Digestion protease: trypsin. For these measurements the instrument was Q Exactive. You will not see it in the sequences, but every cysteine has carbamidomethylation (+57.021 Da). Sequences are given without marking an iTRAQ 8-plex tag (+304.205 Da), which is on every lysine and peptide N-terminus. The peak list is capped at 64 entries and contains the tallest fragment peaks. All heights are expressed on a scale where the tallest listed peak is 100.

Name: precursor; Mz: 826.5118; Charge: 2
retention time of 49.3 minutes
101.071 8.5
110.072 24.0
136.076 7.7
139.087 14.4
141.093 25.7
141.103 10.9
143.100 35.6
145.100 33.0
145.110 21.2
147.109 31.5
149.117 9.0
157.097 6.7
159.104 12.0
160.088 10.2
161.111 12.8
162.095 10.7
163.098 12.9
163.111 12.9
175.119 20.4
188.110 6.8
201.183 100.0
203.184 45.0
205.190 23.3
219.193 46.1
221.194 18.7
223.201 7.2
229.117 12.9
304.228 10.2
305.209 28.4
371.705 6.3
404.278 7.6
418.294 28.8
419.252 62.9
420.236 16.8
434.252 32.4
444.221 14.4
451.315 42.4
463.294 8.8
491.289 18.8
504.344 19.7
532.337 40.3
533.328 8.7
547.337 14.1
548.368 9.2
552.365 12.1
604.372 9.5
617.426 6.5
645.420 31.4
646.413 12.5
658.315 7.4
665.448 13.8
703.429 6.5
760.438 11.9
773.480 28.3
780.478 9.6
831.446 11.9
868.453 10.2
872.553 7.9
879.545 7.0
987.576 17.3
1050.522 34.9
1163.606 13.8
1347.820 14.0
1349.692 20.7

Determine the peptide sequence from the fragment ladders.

The precursor m/z of 826.5118 at charge 2+ translates to a neutral mass of 1651.009 Da.

The y-ion series, read from the C-terminus, with a start of 19.018 (water plus a proton):
y1 451.315: +432.297 = K(+304.21)
y2 552.365: +101.050 = T
y3 665.448: +113.083 = L/I
y4 780.478: +115.030 = D
y5 879.545: +99.067 = V
The whole peptide (MH+) lies 772.47 above the last y ion, matching a gap, left open

b ladder, starting at 1.007 for a proton, read from the N-terminus:
b1 419.252: +418.245 = N with the terminal +304.21
b2 532.337: +113.085 = L/I
b3 645.420: +113.083 = L/I
b4 773.480: +128.060 = Q
b5 872.553: +99.073 = V
b6 987.576: +115.023 = D
Delta (MH+ - H2O - last b): 646.43 = a gap, left open

Matched to NLLQVDLTK, 1651.013 Da calc. Telling L from I takes more than these masses.

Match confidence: confident
Peak identities:
* 451.32 = y1
* 552.37 = y2
* 665.45 = y3
* 780.48 = y4
* 879.55 = y5
* 419.25 = b1
* 532.34 = b2
* 645.42 = b3
* 773.48 = b4
* 872.55 = b5
* 987.58 = b6
* 504.34 = a2
* 617.43 = a3
* 101.07 = Imm-Q